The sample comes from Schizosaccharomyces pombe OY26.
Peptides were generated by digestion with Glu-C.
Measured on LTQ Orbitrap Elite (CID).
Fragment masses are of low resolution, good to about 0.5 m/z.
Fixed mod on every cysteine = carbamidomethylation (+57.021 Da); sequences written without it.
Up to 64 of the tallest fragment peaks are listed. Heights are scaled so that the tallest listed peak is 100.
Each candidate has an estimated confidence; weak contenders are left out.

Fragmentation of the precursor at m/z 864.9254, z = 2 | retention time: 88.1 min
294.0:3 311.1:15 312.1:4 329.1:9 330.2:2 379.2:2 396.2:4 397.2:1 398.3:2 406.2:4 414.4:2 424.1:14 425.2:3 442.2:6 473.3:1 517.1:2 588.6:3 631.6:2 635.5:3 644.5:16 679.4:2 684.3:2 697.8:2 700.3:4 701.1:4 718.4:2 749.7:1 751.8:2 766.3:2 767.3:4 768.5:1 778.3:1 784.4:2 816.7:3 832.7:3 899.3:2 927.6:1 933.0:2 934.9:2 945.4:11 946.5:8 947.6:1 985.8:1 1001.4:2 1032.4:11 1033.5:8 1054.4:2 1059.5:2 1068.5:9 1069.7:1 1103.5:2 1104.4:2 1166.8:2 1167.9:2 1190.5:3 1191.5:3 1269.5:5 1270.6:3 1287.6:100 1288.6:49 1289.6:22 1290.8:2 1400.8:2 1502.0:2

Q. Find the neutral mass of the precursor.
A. 1727.836 Da [(m/z − 1.00728) × 2].

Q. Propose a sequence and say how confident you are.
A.
1. LNTIPSASPFIDHTSE (confidence 99%)

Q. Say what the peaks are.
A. 311.1: b3-H2O, 329.1: b3, 414.4: a4, 424.1: b4-H2O, 442.2: b4, 644.5: y12++, 684.3: y6-NH3, 766.3: b8-H2O, 767.3: b8-NH3, 768.5: b8-NH3 isotope, 784.4: b8, 945.4: y8, 946.5: y8 isotope, 1032.4: y9, 1033.5: y9 isotope, 1190.5: y11, 1269.5: y12-H2O, 1270.6: y12-H2O isotope, 1287.6: y12, 1288.6: y12 isotope

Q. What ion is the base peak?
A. m/z 1287.6: y12, the last 12 residues (PSASPFIDHTSE), charge 1+.

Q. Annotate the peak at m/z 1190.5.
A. The identity of the m/z 1190.5 peak is y11: the last 11 residues (SASPFIDHTSE), charge 1+.

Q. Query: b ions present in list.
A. b3, b4 and b8.